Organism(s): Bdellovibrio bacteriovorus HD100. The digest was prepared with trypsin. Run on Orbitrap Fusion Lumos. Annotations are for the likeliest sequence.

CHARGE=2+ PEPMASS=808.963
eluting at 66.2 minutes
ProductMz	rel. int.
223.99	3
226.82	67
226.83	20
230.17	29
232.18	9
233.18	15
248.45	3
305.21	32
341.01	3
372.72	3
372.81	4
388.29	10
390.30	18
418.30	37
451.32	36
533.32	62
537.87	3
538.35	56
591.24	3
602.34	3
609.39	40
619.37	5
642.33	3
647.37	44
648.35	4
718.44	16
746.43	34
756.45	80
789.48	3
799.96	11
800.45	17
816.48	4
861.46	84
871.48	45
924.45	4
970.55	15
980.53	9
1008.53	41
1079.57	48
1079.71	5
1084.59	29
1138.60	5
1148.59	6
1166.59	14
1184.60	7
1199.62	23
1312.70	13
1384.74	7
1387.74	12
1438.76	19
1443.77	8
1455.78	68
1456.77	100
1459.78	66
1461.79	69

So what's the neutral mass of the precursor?
Computed: 1615.911 Da. Method: (m/z − 1.00728) × 2.

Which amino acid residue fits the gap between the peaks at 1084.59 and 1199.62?
The step is 115.03; aspartate (D) has residue mass 115.03 and matches it.

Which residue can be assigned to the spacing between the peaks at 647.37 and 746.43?
The peaks are 99.06 apart, matching valine (V) with residue mass 99.07.

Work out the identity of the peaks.
451.32 -> y1+, 538.35 -> y2+, 609.39 -> y3+, 756.45 -> y4+, 871.48 -> y5+, 970.55 -> y6+, 1084.59 -> y7+, 1199.62 -> y8+, 418.30 -> b1+, 533.32 -> b2+, 647.37 -> b3+, 746.43 -> b4+, 861.46 -> b5+, 1008.53 -> b6+, 1079.57 -> b7+, 1166.59 -> b8+, 1148.59 -> b8-H2O+, 390.30 -> a1+, 619.37 -> a3+, 718.44 -> a4+, 980.53 -> a6+, 1138.60 -> a8+, 799.96 -> precursor-H2O++, 800.45 -> precursor-NH3++, 305.21 -> cleaved tag

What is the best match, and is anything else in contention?
[TMTpro]-LDNVDFASK[TMTpro] (99%)

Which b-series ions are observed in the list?
b1, b2, b3, b4, b5, b6, b7 and b8.

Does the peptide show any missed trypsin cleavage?
There are none.

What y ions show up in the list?
y1, y2, y3, y4, y5, y6, y7 and y8.